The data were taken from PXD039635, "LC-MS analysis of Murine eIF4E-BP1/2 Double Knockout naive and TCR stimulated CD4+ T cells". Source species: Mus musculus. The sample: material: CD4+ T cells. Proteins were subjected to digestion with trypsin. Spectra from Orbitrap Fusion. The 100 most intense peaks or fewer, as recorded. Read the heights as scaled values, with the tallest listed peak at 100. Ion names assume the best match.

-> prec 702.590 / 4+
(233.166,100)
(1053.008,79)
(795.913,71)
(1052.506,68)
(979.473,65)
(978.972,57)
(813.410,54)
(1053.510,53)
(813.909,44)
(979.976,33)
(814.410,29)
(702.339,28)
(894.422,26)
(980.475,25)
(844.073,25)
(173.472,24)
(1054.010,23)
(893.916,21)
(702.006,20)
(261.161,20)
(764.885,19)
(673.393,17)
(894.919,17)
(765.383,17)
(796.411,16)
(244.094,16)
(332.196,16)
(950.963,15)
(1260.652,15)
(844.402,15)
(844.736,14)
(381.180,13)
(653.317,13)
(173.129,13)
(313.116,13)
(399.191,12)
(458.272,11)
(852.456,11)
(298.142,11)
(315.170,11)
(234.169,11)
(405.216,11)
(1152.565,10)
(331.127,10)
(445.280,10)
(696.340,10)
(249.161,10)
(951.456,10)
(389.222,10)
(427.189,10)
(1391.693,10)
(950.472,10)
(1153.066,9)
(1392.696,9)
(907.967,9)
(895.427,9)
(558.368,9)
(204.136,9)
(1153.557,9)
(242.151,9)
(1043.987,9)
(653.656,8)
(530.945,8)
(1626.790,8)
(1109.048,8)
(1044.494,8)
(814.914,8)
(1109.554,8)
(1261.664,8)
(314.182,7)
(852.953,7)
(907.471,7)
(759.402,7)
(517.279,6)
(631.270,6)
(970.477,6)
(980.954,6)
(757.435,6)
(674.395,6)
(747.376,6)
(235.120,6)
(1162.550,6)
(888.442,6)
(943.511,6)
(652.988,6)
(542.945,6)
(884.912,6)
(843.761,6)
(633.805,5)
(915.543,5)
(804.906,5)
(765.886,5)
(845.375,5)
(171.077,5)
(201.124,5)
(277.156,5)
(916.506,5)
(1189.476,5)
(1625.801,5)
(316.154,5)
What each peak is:
204.136,y2
332.196,y3
445.280,y4
558.368,y5
673.393,y6
915.543,y8
458.272,y8(2+)
1260.652,y11
1391.693,y12
764.885,y13(2+)
1625.801,y14
813.410,y14(2+)
893.916,y15(2+)
950.472,y16(2+)
978.972,y17(2+)
652.988,y17(3+)
1052.506,y18(2+)
1109.048,y19(2+)
1152.565,y20(2+)
261.161,b2
389.222,b3
315.170,y3-NH3
804.906,y14-NH3(2+)
884.912,y15-H2O(2+)
1043.987,y18-NH3(2+)
233.166,a2
173.129,internal SI-CO
201.124,internal SI
235.120,internal PH
242.151,internal IQ
244.094,internal QD
298.142,internal DSI-H2O
313.116,internal QDS-H2O
316.154,internal DSI
331.127,internal QDS
405.216,internal SIFG
234.169,a2 iso1
653.317,y17(3+) iso1
653.656,y17(3+) iso2
674.395,y6 iso1
765.383,y13(2+) iso1
765.886,y13(2+) iso2
813.909,y14(2+) iso1
814.410,y14(2+) iso2
814.914,y14(2+) iso3
894.422,y15(2+) iso1
894.919,y15(2+) iso2
895.427,y15(2+) iso3
979.473,y17(2+) iso1
979.976,y17(2+) iso2
980.475,y17(2+) iso3
1044.494,y18-NH3(2+) iso1
1053.008,y18(2+) iso1
1053.510,y18(2+) iso2
1054.010,y18(2+) iso3
1109.554,y19(2+) iso1
1153.066,y20(2+) iso1
1261.664,y11 iso1
1392.696,y12 iso1
Proposed peptide: FIQDSIFGLC[Carboxymethyl]PHMTEDNKDLIQGK
Conf.: 99%
Theoretical neutral mass: 2806.3306 Da; Explained intensity: 71%; Backbone bonds with an ion: 18 of 23; Source protein: Protein disulfide-isomerase A3 (Pdia3, P27773); Precursor neutral mass: 2806.331 Da; Order not shown by the fragments: F1-I2, T14-D16, N17-K18, G23-K24